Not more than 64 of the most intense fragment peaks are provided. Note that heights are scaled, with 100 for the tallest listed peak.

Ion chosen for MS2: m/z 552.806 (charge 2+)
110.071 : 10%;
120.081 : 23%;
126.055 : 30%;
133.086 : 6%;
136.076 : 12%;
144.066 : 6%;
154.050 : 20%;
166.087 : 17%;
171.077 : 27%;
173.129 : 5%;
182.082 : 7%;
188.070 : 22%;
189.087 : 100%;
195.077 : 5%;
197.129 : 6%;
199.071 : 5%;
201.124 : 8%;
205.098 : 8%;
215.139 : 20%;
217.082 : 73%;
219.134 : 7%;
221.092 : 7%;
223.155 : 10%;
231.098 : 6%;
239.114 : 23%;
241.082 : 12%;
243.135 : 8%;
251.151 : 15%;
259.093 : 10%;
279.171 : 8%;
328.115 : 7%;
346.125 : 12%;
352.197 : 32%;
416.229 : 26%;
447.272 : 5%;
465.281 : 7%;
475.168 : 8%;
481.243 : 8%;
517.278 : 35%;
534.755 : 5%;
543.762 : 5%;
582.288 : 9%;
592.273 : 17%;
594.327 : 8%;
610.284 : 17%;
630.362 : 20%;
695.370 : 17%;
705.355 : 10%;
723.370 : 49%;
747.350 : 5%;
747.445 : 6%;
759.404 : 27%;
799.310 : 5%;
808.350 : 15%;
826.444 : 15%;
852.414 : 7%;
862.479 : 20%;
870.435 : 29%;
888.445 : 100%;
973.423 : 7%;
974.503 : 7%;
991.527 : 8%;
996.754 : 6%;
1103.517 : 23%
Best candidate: IEDLRAQIF (confidence 75%) / LELGRQELF (confidence 10%)
Different peptides fit this precursor.
Precursor neutral mass: 1103.597 Da
Matched peaks, taking the likeliest candidate:
ion	m/z
imm(F)	120.08
y1	166.09
a2	215.14
b2	243.14
y2	279.17
b7	826.44
y7	862.48
y8-NH3	974.50
y8	991.53
Looks chimeric with: SEEELTHIF [z=2] - b2 217.08, b3 346.13, y3 416.23, b4 475.17, y4 517.28, y5 630.36, y6 759.40, y7 888.45

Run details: Species: Homo sapiens. Recorded for this sample: material: primary tumor tissue (large intestine); clinical group: colorectal adenocarcinoma; extract: HLA class I peptides (W6/32 immunoprecipitation). No protease was used to prepare these peptides. Mass spectrometer used: Orbitrap Ascend.